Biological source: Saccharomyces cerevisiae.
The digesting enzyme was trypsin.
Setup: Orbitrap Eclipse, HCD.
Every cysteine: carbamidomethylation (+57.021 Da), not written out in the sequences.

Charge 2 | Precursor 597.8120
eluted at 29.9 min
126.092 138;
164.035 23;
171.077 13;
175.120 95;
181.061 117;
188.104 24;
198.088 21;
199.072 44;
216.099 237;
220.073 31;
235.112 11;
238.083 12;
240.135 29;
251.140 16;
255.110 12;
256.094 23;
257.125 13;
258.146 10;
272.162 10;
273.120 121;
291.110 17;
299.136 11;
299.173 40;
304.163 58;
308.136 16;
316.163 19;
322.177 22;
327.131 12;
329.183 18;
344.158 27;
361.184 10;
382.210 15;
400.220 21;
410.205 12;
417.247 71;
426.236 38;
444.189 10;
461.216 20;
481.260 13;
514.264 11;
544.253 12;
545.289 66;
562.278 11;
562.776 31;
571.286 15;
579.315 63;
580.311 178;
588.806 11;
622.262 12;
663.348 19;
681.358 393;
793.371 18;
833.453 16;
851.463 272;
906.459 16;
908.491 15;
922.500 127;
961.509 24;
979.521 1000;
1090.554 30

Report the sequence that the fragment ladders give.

The precursor appears at m/z 597.8120 with charge 2+; its neutral mass is 1193.609 Da.

The y ions, taken from the C-terminus, build up from water plus a proton (19.018):
y1 175.120: +156.102 = R
y2 304.163: +129.043 = E
y3 417.247: +113.084 = L/I
y4 580.311: +163.064 = Y
y5 681.358: +101.047 = T
y ion 851.463: +170.105 = a gap, perhaps A + V, or G + L/I
y ion 922.500: +71.037 = A
y ion 979.521: +57.021 = G
Mass difference, last y ion to MH+: 215.10 = a gap, perhaps N + T, or Q + S

The b ions, taken from the N-terminus, build up from a proton (1.007):
b2 216.099: +215.092 = a gap, perhaps N + T, or Q + S
b3 273.120: +57.021 = G
b4 344.158: +71.038 = A
b ion 514.264: +170.106 = a gap, perhaps A + V, or G + L/I

These singly charged ions give only part of the sequence: [215.092 Da]GA[170.106 Da]TYLER. L stands for leucine or isoleucine, which have the same mass.

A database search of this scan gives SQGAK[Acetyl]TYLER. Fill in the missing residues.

215.092 = SQ (calculated 215.091)
170.106 = K[Acetyl] (calculated 170.106)
Its calculated mass is 1193.604 Da, and the precursor gives 1193.609.

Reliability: 0.99
What each peak is: {"979.521": "y_8", "681.358": "y_5", "851.463": "y_6", "216.099": "b_2", "580.311": "y_4", "126.092": "K(ac)-NH3 immonium", "922.500": "y_7", "273.120": "b_3", "175.120": "y_1", "417.247": "y_3", "545.289": "y_9-H2O^2", "304.163": "y_2", "199.072": "b_2-NH3", "299.173": "GAK[Acetyl] internal", "426.236": "y_6^2", "1090.554": "y_9-NH3", "344.158": "b_4", "961.509": "y_8-H2O", "188.104": "a_2", "256.094": "b_3-NH3", "198.088": "b_2-H2O", "400.220": "y_3-NH3", "316.163": "a_4", "663.348": "y_5-H2O", "833.453": "y_6-H2O", "257.125": "QGA internal", "481.260": "y_8-H2O^2", "255.110": "b_3-H2O", "327.131": "b_4-NH3", "514.264": "b_5", "588.806": "precursor-H2O^2", "272.162": "K[Acetyl]T internal"}